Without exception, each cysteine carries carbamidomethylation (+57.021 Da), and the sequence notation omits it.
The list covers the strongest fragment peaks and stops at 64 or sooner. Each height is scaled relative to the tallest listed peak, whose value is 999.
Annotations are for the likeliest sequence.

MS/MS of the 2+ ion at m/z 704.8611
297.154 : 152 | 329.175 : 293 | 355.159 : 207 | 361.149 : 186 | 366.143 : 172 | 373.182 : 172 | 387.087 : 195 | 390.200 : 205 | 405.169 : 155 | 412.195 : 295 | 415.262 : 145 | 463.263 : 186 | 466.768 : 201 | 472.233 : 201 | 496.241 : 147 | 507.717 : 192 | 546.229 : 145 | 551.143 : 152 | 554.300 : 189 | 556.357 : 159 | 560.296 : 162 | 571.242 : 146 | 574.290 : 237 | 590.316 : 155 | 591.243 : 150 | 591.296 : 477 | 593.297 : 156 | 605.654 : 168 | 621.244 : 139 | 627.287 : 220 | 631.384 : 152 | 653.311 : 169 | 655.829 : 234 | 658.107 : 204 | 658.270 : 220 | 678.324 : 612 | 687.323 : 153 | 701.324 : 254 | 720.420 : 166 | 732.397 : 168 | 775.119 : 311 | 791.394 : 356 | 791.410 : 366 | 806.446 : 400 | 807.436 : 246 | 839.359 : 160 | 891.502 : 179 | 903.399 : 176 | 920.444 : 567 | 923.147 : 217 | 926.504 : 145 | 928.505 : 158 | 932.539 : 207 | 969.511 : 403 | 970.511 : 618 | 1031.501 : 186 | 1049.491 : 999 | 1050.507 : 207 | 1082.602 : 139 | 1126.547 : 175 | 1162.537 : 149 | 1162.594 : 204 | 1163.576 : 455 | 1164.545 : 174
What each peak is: 390.200 internal FLE | 591.296 y5 | 678.324 y6 | 791.410 y7 | 920.444 y8 | 1031.501 y9-18 | 1049.491 y9 | 1162.594 y10
Proposed peptide: VFLEELSESEVK
Probability correct: 0.99
Molecular formula: C63H101N13O23 | Neutral mass: 1407.708 Da | Order not shown by the fragments: V1-F2, E8-K12

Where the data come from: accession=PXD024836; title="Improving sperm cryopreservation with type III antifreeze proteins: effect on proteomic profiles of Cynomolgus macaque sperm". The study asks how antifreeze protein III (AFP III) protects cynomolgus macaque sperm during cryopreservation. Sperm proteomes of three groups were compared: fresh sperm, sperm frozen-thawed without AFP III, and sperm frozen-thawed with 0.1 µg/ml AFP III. Sample conditions: organism: Macaca fascicularis; material: sperm. The enzyme used for digestion was trypsin. Tandem mass spectra were obtained on timsTOF Pro.